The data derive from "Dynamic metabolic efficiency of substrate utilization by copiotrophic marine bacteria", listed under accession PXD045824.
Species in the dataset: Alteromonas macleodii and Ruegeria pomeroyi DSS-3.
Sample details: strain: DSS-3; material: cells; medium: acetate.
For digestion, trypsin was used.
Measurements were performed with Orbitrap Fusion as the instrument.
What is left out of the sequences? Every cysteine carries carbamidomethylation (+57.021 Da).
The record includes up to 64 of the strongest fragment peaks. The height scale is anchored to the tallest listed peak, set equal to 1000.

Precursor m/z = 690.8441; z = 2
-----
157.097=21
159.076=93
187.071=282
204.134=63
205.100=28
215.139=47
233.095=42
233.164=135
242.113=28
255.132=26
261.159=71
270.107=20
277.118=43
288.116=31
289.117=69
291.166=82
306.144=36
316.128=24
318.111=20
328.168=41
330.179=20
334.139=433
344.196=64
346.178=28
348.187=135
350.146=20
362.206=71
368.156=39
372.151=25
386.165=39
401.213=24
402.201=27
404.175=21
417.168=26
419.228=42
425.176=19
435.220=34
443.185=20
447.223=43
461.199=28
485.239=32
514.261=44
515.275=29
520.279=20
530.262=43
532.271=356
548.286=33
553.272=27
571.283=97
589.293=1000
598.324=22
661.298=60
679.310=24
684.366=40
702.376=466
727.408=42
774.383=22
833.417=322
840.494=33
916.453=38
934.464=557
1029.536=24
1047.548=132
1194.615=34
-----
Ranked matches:
  GEFLTMLGPSGSGK (99%)
Mods: none; Theoretical neutral mass: 1379.6755 Da; Precursor neutral mass: 1379.674 Da
What each peak is: 204.134 -> y2 +GK; 291.166 -> y3 +S; 348.187 -> y4 +G; 435.220 -> y5 +S; 532.271 -> y6 +P; 589.293 -> y7 +G; 702.376 -> y8 +L; 833.417 -> y9 +M; 934.464 -> y10 +T; 1047.548 -> y11 +L; 1194.615 -> y12 +F; 187.071 -> b2 +GE; 334.139 -> b3 +F; 447.223 -> b4 +L; 679.310 -> b6 +TM; 330.179 -> y4-H2O; 514.261 -> y6-H2O; 571.283 -> y7-H2O; 684.366 -> y8-H2O; 916.453 -> y10-H2O; 1029.536 -> y11-H2O; 515.275 -> y11-H2O++; 316.128 -> b3-H2O; 530.262 -> b5-H2O; 661.298 -> b6-H2O; 774.383 -> b7-H2O; 159.076 -> a2; 306.144 -> a3; 419.228 -> a4; 205.100 -> int TM-CO; 215.139 -> int LT; 233.095 -> int TM; 233.164 -> int FL-CO; 242.113 -> int GPS; 261.159 -> int FL; 277.118 -> int EF; 328.168 -> int LTM-H2O; 344.196 -> int FLT-H2O; 346.178 -> int LTM; 362.206 -> int FLT; 386.165 -> int PSGSG